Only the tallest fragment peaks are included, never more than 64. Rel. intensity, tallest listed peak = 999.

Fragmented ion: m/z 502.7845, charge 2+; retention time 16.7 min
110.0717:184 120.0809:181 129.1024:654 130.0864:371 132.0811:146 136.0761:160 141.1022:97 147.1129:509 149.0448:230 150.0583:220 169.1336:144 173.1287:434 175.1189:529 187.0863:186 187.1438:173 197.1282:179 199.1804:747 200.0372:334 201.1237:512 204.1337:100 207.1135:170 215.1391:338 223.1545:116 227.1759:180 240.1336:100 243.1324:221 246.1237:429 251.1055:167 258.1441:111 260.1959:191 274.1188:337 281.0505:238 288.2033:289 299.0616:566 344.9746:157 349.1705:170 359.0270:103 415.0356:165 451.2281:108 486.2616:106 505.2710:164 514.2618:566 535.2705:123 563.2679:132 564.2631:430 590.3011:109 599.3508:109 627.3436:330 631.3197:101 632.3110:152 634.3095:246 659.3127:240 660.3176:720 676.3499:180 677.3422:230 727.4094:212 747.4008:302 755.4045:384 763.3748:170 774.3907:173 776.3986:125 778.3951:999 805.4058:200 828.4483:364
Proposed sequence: LITLSQSDK - 0.99
Modifications: none
Molecular formula: C43H77N11O16
Monoisotopic mass: 1003.5550 Da
Matched intensity: 31%
Bonds covered: 5 of 8
From protein: Tubulin polymerization-promoting protein homolog (LOC411570, A0A7M7GP60)
Position in protein: 98-106
Measured neutral mass: 1003.554 Da
Annotated peaks:
147.1129: y1
349.1705: y3
564.2631: y5
677.3422: y6
778.3951: y7
227.1759: b2
129.1024: y1-H2O
130.0864: y1-NH3
274.1188: y5-NH3++
660.3176: y6-NH3
199.1804: a2

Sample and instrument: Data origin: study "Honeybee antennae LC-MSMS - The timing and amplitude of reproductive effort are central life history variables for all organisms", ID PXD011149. The sample under study is from Apis mellifera. Proteolysis: trypsin. Instrument: Q Exactive.